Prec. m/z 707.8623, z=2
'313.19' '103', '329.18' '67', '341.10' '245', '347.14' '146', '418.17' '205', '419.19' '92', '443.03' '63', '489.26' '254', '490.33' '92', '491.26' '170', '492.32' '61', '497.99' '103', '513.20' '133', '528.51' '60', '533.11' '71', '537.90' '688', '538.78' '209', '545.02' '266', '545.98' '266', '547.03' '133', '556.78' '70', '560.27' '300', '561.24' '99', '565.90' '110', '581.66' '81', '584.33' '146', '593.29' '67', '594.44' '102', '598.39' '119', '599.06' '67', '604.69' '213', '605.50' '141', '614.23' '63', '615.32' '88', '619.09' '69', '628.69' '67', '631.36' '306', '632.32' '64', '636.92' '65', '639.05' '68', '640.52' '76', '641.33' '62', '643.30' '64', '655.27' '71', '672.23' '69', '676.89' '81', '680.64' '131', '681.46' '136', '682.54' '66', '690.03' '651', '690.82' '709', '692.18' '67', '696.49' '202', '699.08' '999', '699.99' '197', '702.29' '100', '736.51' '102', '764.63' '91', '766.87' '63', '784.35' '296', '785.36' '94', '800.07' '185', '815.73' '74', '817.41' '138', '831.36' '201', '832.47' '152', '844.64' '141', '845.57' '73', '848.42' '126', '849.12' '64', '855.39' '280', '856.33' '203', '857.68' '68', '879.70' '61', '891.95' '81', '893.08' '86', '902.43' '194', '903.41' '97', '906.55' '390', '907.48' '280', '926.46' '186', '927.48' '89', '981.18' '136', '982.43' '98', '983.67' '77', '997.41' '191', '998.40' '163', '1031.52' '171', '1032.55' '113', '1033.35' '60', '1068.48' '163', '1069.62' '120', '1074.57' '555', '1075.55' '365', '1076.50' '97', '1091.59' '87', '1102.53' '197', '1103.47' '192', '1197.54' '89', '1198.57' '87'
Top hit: AAAVAEAEAAAAAEAK (prob. 99%)
Mods: none
Chemical formula: C59H99N17O23
Calculated monoisotopic mass: 1413.7100 Da
Mass error: +0.1 ppm
Intensity explained: 35%
Bond coverage: 13 of 15
Taxon: Chlamydomonas reinhardtii
Precursor neutral mass: 1413.710 Da
Order not shown by the fragments: A3-V4, A15-K16
Identified fragments:
b4: 313.19
y3-H2O: 329.18
y3: 347.14
y4: 418.17
y5: 489.26
y5 iso1: 490.33
b6: 513.20
y6: 560.27
y6 iso1: 561.24
b7: 584.33
y7-NH3: 614.23
y7: 631.36
y7 iso1: 632.32
y14 2+: 636.92
y15 2+: 672.23
prec-H2O 2+: 699.08
y8: 702.29
b9: 784.35
b9 iso1: 785.36
y9: 831.36
b10: 855.39
y10: 902.43
y10 iso1: 903.41
b11: 926.46
b11 iso1: 927.48
b12: 997.41
y11: 1031.52
y11 iso1: 1032.55
b13: 1068.48
b13 iso1: 1069.62
y12: 1102.53
b14: 1197.54

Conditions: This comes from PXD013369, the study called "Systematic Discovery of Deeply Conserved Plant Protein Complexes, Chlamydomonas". Sample from Chlamydomonas reinhardtii. Sample details: run type: fraction series; strain: UTEX 2337 (cell wall-less); material: whole cells; extract: nuclear extract (CelLytic PN kit); method: size exclusion fractionation (BioSep-SEC-s4000), Orbitrap Fusion; fraction: 14. The proteins had been digested by trypsin. Fragment masses are of low resolution, good to about 0.5 m/z.